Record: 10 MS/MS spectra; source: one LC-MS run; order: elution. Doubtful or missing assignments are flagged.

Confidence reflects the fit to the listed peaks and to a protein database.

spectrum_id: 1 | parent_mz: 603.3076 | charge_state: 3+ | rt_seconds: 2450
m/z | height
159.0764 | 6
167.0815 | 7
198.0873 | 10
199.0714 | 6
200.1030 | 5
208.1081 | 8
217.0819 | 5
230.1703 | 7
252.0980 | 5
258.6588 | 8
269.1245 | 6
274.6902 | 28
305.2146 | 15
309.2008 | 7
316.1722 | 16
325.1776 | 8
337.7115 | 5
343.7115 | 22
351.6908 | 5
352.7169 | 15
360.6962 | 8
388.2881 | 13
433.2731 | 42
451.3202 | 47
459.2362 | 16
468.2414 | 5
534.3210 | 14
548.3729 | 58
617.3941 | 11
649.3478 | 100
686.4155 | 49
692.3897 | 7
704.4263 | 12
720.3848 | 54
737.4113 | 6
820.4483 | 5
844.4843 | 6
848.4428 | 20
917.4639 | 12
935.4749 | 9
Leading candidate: [TMTpro]-QTDAQSASS[Phospho]PK[TMTpro]
Assignment confidence: 0.98
Monoisotopic mass: 1806.9010 Da; Share of listed intensity explained: 69%; From protein: Glutamate receptor-interacting protein 1 (GRIP1, Q9Y3R0); Measured neutral mass: 1806.901 Da
Fragment ions: 159.08 internal SA, 199.07 internal TD-H2O, 200.10 internal AQ, 217.08 internal TD, 274.69 y2(2+), 305.21 intact tag, 309.20 y3-H3PO4(2+), 352.72 y4-H3PO4(2+), 433.27 b1, 451.32 y1, 534.32 b2, 548.37 y2, 617.39 y3-H3PO4, 649.35 b3, 692.39 a4, 704.43 y4-H3PO4, 720.38 b4, 820.45 a5, 848.44 b5, 917.46 b6-H2O, 935.47 b6

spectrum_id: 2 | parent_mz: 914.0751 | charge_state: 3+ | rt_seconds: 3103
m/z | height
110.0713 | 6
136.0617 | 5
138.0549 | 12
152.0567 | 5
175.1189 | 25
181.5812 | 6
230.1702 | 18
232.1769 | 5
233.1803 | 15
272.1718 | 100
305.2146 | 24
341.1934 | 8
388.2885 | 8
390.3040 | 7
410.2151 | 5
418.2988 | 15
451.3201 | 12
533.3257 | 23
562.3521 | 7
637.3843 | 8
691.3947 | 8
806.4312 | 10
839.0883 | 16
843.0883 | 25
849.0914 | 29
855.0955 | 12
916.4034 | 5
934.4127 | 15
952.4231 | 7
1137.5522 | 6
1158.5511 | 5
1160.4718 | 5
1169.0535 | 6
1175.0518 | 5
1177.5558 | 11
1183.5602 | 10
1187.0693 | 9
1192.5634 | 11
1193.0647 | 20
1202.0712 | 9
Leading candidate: [TMTpro]-IDASK[TMTpro]NEEDEGHS[Phospho]NSS[Phospho]PR
Assignment confidence: 0.40
Other possibilities: [TMTpro]-IDASK[TMTpro]NEEDEGHSNS[Phospho]S[Phospho]PR [0.40]; [TMTpro]-IDAS[Phospho]K[TMTpro]NEEDEGHSNSS[Phospho]PR [0.10]
From protein: Heterogeneous nuclear ribonucleoprotein D0 (HNRNPD, Q14103); Measured neutral mass: 2739.203 Da
Fragment ions for the first candidate: 110.07 imm H, 175.12 y1, 272.17 y2, 305.21 intact tag, 341.19 y3-H3PO4, 390.30 a1, 418.30 b1, 533.33 b2, 562.35 b5(2+), 691.39 b4

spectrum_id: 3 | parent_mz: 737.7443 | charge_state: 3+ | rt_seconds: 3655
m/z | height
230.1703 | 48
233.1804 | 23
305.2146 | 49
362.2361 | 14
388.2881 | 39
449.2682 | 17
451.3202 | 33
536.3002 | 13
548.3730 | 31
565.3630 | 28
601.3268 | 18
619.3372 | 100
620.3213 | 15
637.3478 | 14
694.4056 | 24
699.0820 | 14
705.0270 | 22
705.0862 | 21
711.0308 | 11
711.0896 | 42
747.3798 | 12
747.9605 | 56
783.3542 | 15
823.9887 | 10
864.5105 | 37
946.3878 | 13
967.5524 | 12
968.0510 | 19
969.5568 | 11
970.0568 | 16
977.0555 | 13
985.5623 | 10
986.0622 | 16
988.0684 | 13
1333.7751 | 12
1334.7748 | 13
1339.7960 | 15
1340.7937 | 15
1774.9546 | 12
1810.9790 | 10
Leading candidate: [TMTpro]-GSST[Phospho]PTK[TMTpro]GIENK[TMTpro]
Assignment confidence: 0.65
Other possibilities: [TMTpro]-GSSTPT[Phospho]K[TMTpro]GIENK[TMTpro] [0.35]
From protein: C-Jun-amino-terminal kinase-interacting protein 4 (SPAG9, O60271); Measured neutral mass: 2210.211 Da
Fragment ions for the first candidate: 305.21 intact tag, 362.24 b1, 449.27 b2, 451.32 y1, 536.30 b3, 565.36 y2, 619.34 b4-H3PO4, 694.41 y3, 705.09 prec-H3PO4(3+), 747.96 y8(2+), 864.51 y5

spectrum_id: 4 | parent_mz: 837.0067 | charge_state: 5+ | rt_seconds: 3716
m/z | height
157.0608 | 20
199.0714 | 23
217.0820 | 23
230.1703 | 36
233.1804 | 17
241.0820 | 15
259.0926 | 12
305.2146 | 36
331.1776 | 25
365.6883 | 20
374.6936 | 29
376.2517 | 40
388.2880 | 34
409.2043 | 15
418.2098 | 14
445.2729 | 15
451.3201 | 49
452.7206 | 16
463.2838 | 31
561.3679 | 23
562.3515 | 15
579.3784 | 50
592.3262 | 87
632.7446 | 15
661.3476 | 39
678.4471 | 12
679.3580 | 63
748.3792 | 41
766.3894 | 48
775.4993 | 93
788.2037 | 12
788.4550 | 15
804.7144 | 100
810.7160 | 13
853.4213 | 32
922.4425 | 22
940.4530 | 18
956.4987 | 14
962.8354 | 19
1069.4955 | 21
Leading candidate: [TMTpro]-ASESSSSEES[Phospho]SDDDDEEDQK[TMTpro]K[TMTpro]QPVQK[TMTpro]
Assignment confidence: 0.55
Other possibilities: [TMTpro]-ASESSSSEESS[Phospho]DDDDEEDQK[TMTpro]K[TMTpro]QPVQK[TMTpro] [0.45]
From protein: Nucleolar and coiled-body phosphoprotein 1 (NOLC1, Q14978); Measured neutral mass: 4179.997 Da
Fragment ions for the first candidate: 199.07 internal SE-H2O, 217.08 internal SE, 241.08 internal EE-H2O, 259.09 internal EE, 305.21 intact tag, 376.25 b1, 445.27 b2-H2O, 451.32 y1, 463.28 b2, 561.37 y2-H2O, 562.35 y2-NH3, 579.38 y2, 592.33 b3, 632.74 y8(3+), 661.35 b4-H2O, 678.45 y3, 679.36 b4, 748.38 b5-H2O, 766.39 b5, 775.50 y4, 853.42 b6, 922.44 b7-H2O, 940.45 b7, 1069.50 b8

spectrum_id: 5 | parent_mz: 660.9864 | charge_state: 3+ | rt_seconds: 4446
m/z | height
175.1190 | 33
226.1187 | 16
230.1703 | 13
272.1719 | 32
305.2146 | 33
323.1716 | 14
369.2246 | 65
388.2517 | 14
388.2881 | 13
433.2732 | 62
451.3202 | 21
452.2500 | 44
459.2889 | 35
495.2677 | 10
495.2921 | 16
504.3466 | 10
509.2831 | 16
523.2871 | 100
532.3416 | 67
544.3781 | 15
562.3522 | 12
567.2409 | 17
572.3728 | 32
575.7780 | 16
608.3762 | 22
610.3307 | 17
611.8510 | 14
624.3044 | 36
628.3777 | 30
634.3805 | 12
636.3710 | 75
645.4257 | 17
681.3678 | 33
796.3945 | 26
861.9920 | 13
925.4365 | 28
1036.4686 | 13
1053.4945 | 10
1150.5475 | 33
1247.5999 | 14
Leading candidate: [TMTpro]-M[Oxidation]ALPPQEDATAS[Phospho]PPR
Assignment confidence: 0.98
Monoisotopic mass: 1979.9348 Da; Share of listed intensity explained: 69%; From protein: Serine/arginine repetitive matrix protein 2 (SRRM2, Q9UQ35); Measured neutral mass: 1979.937 Da
Fragment ions: 175.12 y1, 226.12 internal PQ, 272.17 y2, 305.21 intact tag, 323.17 internal PPQ, 369.22 y3, 452.25 b1, 459.29 b2-CH4SO, 495.29 a2, 509.28 y5-H3PO4, 523.29 b2, 567.24 y10-H2O(2+), 572.37 b3-CH4SO, 575.78 y11-H3PO4(2+), 608.38 a3, 610.33 y6-H3PO4, 624.30 y12-H3PO4(2+), 636.37 b3, 681.37 y7-H3PO4, 796.39 y8-H3PO4, 925.44 y9-H3PO4, 1053.49 y10-H3PO4, 1150.55 y11-H3PO4, 1247.60 y12-H3PO4

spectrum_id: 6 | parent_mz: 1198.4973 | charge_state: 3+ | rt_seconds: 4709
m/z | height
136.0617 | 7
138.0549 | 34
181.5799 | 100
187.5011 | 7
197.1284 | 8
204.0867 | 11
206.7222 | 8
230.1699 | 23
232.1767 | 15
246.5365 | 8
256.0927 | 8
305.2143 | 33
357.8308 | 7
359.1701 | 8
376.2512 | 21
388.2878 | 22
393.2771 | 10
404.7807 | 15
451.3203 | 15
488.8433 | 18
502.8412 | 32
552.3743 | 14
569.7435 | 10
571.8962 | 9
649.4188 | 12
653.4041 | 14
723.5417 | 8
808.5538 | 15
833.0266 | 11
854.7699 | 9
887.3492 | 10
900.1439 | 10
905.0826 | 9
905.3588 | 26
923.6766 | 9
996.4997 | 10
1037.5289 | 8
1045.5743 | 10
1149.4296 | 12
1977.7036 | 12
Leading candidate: [TMTpro]-AK[TMTpro]PVVSDDDS[Phospho]EEEQEEDRSGSGS[Phospho]EED
Assignment confidence: 0.35
Other possibilities: [TMTpro]-AK[TMTpro]PVVSDDDS[Phospho]EEEQEEDRSGS[Phospho]GSEED [0.25]; [TMTpro]-AK[TMTpro]PVVSDDDS[Phospho]EEEQEEDRS[Phospho]GSGSEED [0.25]
Measured neutral mass: 3592.470 Da
Fragment ions for the first candidate: 305.21 intact tag, 359.17 internal DRS, 376.25 b1, 404.78 b2(2+), 502.84 b4(2+), 552.37 b5(2+), 653.40 b7(2+), 808.55 b2, 905.36 y9-H3PO4, 996.50 b13-H3PO4(2+), 1149.43 y11-H3PO4

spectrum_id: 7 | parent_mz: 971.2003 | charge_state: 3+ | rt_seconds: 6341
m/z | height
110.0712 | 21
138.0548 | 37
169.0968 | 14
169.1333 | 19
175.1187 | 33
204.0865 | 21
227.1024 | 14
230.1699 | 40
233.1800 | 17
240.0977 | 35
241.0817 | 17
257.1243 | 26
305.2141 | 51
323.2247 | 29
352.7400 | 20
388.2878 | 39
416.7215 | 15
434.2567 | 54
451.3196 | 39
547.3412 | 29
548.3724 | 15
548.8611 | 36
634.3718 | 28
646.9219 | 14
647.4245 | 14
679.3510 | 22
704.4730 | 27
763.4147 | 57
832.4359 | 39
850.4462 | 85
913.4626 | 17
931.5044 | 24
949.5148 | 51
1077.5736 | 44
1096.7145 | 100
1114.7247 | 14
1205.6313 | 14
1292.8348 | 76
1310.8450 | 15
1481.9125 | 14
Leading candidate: [TMTpro]-ELSESVQQQSTPVPLIS[Phospho]PK[TMTpro]R
Assignment confidence: 0.99
Monoisotopic mass: 2910.5713 Da; Share of listed intensity explained: 64%; From protein: MYND-type zinc finger-containing chromatin reader ZMYND8 (ZMYND8, Q9ULU4); Measured neutral mass: 2910.579 Da
Fragment ions: 175.12 y1, 257.12 internal QQ, 305.21 intact tag, 352.74 y3(2+), 434.26 b1, 547.34 b2, 548.86 y7-H3PO4(2+), 634.37 b3, 646.92 y9-H3PO4(2+), 647.42 y9-H3PO4(2+) M+1, 704.47 y3, 763.41 b4, 832.44 b5-H2O, 850.45 b5, 931.50 b6-H2O, 949.51 b6, 1077.57 b7, 1096.71 y7-H3PO4, 1205.63 b8, 1292.83 y9-H3PO4

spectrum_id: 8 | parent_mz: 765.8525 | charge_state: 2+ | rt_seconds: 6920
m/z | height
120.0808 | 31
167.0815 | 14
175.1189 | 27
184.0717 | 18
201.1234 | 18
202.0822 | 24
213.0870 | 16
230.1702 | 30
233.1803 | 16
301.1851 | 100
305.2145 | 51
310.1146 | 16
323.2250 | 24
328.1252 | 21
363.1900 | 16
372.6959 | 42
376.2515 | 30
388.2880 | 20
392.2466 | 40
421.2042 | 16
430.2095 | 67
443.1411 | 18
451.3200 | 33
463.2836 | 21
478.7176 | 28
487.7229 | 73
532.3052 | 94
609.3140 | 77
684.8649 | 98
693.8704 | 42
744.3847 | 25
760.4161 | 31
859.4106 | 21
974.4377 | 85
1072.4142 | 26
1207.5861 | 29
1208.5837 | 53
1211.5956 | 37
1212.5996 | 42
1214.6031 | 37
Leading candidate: [TMTpro]-AISS[Phospho]DM[Oxidation]FFGR
Assignment confidence: 0.30
Other possibilities: [TMTpro]-AIS[Phospho]SDM[Oxidation]FFGR [0.30]; [TMTpro]-AIS[Phospho]SDMYFGR [0.25]
Measured neutral mass: 1529.690 Da
Fragment ions for the first candidate: 120.08 imm F, 175.12 y1, 305.21 intact tag, 376.25 b1, 609.31 y5-CH4SO, 760.42 b5-H3PO4

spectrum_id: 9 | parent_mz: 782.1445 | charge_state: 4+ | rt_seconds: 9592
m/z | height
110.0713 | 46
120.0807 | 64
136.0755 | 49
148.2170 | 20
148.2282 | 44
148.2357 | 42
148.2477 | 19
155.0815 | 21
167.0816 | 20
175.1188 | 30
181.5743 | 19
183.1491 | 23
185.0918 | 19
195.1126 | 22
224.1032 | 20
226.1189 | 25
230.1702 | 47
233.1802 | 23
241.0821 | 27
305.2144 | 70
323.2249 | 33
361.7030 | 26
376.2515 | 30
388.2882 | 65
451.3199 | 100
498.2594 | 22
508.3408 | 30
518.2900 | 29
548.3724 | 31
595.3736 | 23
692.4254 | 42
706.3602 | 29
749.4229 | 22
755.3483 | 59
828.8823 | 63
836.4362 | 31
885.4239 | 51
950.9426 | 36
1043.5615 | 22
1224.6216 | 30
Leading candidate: [TMTpro]-SGS[Phospho]PRPTEPTDFLMLFEGSPSGK[TMTpro]
Assignment confidence: 0.75
Other possibilities: [TMTpro]-S[Phospho]GSPRPTEPTDFLMLFEGSPSGK[TMTpro] [0.10]
From protein: Centrosomal protein of 131 kDa (CEP131, Q9UPN4); Measured neutral mass: 3124.549 Da
Fragment ions for the first candidate: 120.08 imm F, 305.21 intact tag, 451.32 y1, 508.34 y2, 518.29 b3-H3PO4, 595.37 y3, 692.43 y4, 706.36 b11-H3PO4(2+), 755.35 b11(2+), 828.88 b12(2+), 836.44 b13-H3PO4(2+), 885.42 b13(2+), 950.94 b14(2+)

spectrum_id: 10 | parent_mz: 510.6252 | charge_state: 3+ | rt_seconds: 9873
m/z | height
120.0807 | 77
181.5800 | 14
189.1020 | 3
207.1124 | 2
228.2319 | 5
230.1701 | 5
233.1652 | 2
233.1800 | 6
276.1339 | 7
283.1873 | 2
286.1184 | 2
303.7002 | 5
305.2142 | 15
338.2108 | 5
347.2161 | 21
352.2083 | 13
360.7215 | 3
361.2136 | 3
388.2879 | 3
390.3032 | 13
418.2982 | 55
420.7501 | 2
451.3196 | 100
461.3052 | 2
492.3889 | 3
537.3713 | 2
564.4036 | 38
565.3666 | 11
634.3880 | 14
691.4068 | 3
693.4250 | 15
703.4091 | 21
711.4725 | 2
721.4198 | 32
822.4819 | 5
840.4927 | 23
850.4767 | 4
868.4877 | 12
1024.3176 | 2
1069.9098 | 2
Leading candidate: [TMTpro]-LFS[Phospho]SFLK[TMTpro]
Assignment confidence: 0.85
Other possibilities: [TMTpro]-LFSS[Phospho]FLK[TMTpro] [0.15]
Monoisotopic mass: 1528.8552 Da; Share of listed intensity explained: 67%; From protein: Protein 4.1 (EPB41, P11171); Measured neutral mass: 1528.854 Da
Fragment ions for the first candidate: 120.08 imm F, 305.21 intact tag, 390.30 a1, 418.30 b1, 451.32 y1, 537.37 a2, 564.40 y2, 565.37 b2, 634.39 b3-H3PO4, 711.47 y3, 721.42 b4-H3PO4, 868.49 b5-H3PO4

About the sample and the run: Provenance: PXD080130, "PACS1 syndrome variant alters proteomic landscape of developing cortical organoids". Organism(s): Homo sapiens. Conditions of this sample: material: cortical organoids. Enzyme used for proteolysis: trypsin. Instrument: Orbitrap Fusion Lumos; fragmentation: HCD.